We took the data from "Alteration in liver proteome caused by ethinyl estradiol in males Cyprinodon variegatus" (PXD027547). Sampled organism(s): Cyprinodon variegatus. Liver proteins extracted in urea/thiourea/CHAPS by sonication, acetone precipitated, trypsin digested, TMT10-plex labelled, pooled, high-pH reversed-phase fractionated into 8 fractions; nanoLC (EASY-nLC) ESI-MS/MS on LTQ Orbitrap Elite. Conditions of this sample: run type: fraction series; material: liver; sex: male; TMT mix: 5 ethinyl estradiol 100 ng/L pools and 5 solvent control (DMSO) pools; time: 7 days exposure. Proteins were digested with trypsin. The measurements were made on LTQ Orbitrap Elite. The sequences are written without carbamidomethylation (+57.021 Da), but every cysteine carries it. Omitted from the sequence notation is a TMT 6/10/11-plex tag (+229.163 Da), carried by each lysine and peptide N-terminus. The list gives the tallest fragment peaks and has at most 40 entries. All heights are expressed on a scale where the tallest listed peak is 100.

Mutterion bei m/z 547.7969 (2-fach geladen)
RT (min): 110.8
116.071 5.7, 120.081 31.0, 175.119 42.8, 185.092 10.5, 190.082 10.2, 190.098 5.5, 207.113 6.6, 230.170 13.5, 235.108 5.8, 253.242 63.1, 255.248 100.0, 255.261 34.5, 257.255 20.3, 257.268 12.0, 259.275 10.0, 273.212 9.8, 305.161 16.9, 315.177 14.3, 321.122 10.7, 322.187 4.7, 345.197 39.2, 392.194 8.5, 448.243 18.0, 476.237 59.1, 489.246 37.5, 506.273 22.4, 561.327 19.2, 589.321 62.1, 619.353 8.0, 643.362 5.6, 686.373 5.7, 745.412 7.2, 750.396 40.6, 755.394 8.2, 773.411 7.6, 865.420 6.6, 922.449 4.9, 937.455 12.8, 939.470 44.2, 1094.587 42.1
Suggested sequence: DMLPSFR
Match probability: 99%
Modified residues: only the fixed ones
Precursor error: -0.1 ppm
Share of listed intensity explained: 58%
Bond coverage: 6 of 6
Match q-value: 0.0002
From protein: Complement C3-like (A0A3Q2EAS2)
Protein's organism: Cyprinodon variegatus
Stretches of unproven order: none
Fragment assignments: Imm-F 120.081; y1 175.119; internal-PS 185.092; internal-SF-CO 207.113; tag ion 230.170; internal-SF 235.108; y2-NH3 305.161; y2 322.187; b1 345.197; y3-NH3 392.194; a2 448.243; b2 476.237; y4-NH3 489.246; y4 506.273; a3 561.327; b3 589.321; y5 619.353; b4 686.373; a5 745.412; y6 750.396; b5-H2O 755.394; b5 773.411; p 1094.587